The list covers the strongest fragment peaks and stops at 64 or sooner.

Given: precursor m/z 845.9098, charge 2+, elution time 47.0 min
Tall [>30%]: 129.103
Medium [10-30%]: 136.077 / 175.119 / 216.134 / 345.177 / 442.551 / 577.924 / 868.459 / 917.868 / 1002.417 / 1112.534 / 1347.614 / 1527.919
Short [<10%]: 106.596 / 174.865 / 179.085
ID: SKEAYDEVNVAYFR
Probability: 90%
Modified residues: none | Elemental formula: C76H111N19O25 | Precursor mass error: +3.1 ppm | Explained intensity: 29% | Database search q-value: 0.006
Peak assignments: 136.077 is imm Y, 175.119 is y(1), 216.134 is b(2), 345.177 is b(3), 868.459 is y(7), 1112.534 is y(9)

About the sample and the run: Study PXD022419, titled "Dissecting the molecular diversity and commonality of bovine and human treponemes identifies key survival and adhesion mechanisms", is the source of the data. Digestion of the proteins employed trypsin. The data come from Q Exactive.